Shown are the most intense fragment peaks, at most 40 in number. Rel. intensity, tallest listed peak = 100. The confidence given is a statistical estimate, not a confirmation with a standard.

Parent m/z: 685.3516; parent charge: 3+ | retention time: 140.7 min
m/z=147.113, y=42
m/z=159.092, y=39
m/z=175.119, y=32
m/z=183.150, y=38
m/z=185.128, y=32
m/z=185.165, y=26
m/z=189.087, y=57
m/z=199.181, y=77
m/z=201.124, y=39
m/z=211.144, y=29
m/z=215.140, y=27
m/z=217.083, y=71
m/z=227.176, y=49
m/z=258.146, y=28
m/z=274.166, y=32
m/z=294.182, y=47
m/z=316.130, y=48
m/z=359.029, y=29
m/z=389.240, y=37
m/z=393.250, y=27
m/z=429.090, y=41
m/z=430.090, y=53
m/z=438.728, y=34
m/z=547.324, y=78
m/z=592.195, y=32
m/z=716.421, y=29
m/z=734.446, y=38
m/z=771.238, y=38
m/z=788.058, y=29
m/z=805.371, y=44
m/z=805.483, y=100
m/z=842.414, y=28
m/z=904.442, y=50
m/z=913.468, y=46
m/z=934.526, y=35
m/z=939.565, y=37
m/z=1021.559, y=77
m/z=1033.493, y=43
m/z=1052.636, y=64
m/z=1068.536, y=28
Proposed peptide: SELKEW(+31.99)VESEADLLVFK, 0.85
Modified residues: dioxidation on W6 | Molecular formula: C93H144N20O32 | Monoisotopic mass: 2053.0256 Da | Cleavages seen: 10 of 16 | Precursor neutral mass: 2053.033 Da
Peak assignments:
- y1, 147.113
- y2, 294.182
- y3, 393.250
- y6, 734.446
- y7, 805.483
- y8, 934.526
- y9, 1021.559
- b2, 217.083
- b6, 805.371
- b7, 904.442
- b8, 1033.493
- a2, 189.087
- int. LL-CO, 199.181
- int. LL, 227.176
- int. KE, 258.146
- imm W, 159.092

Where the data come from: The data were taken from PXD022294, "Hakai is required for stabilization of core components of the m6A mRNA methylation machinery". Sample organism: Drosophila melanogaster. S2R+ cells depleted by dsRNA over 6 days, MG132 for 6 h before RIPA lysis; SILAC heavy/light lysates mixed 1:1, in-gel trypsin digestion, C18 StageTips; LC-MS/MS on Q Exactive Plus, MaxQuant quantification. Conditions of this sample: strain: S2R+; material: cells; silac mix: Hakai knockdown (heavy) vs lacZ control knockdown (light), forward. Peptides were produced with trypsin as the protease. How were the spectra acquired? On Q Exactive Plus, using HCD.